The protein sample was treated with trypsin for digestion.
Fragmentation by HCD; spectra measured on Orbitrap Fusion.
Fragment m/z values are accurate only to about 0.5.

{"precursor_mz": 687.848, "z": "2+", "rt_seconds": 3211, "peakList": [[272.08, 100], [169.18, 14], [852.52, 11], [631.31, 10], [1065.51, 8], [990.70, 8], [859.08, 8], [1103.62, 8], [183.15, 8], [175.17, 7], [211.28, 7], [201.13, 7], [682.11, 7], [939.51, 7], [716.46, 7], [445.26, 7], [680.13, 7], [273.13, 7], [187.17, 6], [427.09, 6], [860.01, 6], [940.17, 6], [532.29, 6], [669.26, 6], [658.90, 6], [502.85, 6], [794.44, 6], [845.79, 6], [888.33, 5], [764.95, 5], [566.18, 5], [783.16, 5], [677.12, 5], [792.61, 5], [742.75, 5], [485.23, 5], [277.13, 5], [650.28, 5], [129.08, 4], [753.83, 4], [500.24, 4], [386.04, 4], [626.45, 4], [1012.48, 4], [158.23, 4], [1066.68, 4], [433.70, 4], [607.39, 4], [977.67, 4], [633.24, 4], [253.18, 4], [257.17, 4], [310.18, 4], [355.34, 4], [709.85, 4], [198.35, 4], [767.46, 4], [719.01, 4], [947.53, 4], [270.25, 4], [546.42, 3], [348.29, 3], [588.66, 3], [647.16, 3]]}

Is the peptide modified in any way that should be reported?
No.

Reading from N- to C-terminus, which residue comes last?
R, arginine.

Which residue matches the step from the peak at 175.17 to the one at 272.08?
Observed 96.91, residue mass 97.05, matched to proline (P).

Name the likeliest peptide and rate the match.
{"LPVYGETLDDPR": "99%"}

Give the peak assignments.
158.23: y1-17, 175.17: y1, 183.15: a2, 211.28: b2, 272.08: y2, 310.18: b3, 445.26: a4, 485.23: y4-17, 631.31: y11^2+ or a6, 716.46: y6, 1065.51: y9, 1066.68: y9 isotope, 1103.62: b10

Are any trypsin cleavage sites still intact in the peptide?
There are none.

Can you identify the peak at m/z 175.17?
It is y1 at m/z 175.17: the last residue (R), charge 1+.

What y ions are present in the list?
y1, y2, y6 and y9.